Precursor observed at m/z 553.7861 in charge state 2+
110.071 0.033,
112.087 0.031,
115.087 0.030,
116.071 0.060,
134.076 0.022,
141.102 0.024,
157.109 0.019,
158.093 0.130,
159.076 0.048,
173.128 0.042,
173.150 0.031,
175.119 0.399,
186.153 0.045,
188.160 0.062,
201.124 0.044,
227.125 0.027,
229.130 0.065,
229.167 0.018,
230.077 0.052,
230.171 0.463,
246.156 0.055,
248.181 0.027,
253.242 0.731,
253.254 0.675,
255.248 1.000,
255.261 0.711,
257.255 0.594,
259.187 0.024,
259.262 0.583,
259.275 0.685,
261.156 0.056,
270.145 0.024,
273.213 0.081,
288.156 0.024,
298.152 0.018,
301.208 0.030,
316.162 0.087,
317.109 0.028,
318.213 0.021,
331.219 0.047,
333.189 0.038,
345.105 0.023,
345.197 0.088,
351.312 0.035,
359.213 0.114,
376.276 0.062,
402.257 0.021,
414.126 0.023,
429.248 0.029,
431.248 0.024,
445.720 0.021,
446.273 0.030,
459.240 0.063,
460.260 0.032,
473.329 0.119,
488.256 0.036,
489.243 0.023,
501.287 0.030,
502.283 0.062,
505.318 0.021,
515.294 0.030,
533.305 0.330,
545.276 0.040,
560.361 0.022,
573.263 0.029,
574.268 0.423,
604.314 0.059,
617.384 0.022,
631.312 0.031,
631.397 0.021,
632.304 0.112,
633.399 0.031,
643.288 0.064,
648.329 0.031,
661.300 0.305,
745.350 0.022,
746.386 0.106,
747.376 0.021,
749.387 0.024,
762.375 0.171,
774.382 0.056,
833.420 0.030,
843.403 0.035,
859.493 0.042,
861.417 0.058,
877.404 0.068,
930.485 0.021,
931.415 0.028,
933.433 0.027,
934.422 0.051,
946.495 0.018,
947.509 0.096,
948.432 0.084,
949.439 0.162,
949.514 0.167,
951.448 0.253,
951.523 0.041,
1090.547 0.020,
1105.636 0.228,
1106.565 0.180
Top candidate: (+229.16)-DNDSLSAR [0.99]
Modified residues: a TMT 6/10/11-plex tag on the N-terminus
Molecular formula: C41[13C]4H76N13[15N]O18
Theoretical neutral mass: 1105.5567 Da
Share of listed intensity explained: 30%
Cleavages seen: 7 of 7
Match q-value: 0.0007
Protein match: Delta-1-pyrroline-5-carboxylate synthase (MGAL_10B091555, A0A8B6DT57)
Residues: 251-258
Organism: Mytilus galloprovincialis
Observed mass: 1105.558 Da
Residues the ladder does not order: none
Ion assignments: [(175.12, "y1+ +R"), (246.16, "y2+ +A"), (333.19, "y3+ +S"), (446.27, "y4+ +L"), (533.31, "y5+ +S"), (648.33, "y6+ +D"), (762.38, "y7+ +N"), (345.20, "b1+ +(+229.16)-D"), (459.24, "b2+ +N"), (574.27, "b3+ +D"), (661.30, "b4+ +S"), (774.38, "b5+ +L"), (861.42, "b6+ +S"), (157.11, "y1-H2O+"), (158.09, "y1-NH3+"), (229.13, "y2-NH3+"), (316.16, "y3-NH3+"), (429.25, "y4-NH3+"), (515.29, "y5-H2O+"), (745.35, "y7-NH3+"), (643.29, "b4-H2O+"), (843.40, "b6-H2O+"), (431.25, "a2+"), (746.39, "a5+"), (833.42, "a6+"), (545.28, "precursor-NH3++"), (1106.57, "precursor+"), (270.15, "int SLS-H2O"), (288.16, "int SLS"), (317.11, "int NDS"), (112.09, "Imm-R-NH3"), (230.17, "whole tag")]

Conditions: Taxon: Mytilus galloprovincialis. Experimental condition: material: oocytes; multiplexed conditions: seawater control, DMSO 1.5 M, ethylene glycol 1.5 M, each cryoprotectant with flash freezing or monitored slow freezing; fraction: 1. Digest: trypsin. MS used: LTQ Orbitrap Elite.